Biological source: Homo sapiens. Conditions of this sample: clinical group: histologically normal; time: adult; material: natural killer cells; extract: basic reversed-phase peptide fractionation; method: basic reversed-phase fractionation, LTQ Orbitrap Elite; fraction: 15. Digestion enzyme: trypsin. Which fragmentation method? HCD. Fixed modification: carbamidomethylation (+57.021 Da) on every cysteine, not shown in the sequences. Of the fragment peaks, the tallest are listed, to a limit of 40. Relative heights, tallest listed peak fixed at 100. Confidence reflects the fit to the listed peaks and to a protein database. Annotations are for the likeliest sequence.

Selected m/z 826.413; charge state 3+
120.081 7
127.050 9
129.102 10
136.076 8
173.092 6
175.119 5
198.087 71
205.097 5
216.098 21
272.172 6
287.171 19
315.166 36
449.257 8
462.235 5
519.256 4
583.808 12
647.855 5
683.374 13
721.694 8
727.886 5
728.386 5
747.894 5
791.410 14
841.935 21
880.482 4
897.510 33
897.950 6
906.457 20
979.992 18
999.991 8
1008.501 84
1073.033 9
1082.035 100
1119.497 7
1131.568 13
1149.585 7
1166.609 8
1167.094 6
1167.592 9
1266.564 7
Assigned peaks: y1+ at 175.119; y2+ at 272.172; y8+ at 897.510; y8++ at 449.257; y11+ at 1166.609; y11++ at 583.808; y12++ at 647.855; y13++ at 683.374; y14++ at 747.894; y15++ at 791.410; y16++ at 841.935; y17++ at 906.457; y18++ at 979.992; y19++ at 1008.501; y20++ at 1082.035; y20+++ at 721.694; y21++ at 1131.568; y22++ at 1167.094; b2+ at 216.098; b3+ at 315.166; b4+ at 462.235; b5+ at 519.256; y8-NH3+ at 880.482; y11-NH3+ at 1149.585; y17-NH3++ at 897.950; y19-NH3++ at 999.991; y20-H2O++ at 1073.033; b2-H2O+ at 198.087; a3+ at 287.171; int FG at 205.097; Imm-F at 120.081; y22++ iso1 at 1167.592
Proposed peptide: (carb)-TAVFGFETSEAKGPDGMALPRPR [secure, 99%]
Modified residues: carbamylation on the N-terminus | Elemental formula: C108H169N31O34S | Calculated monoisotopic mass: 2476.2169 Da | Matched intensity: 91% | Bonds covered: 15 of 22 | Protein match: Major vault protein (MVP, Q14764) | Species: Homo sapiens | Observed mass: 2476.217 Da | Residues whose order the peaks leave open: G13-D15, G16-R21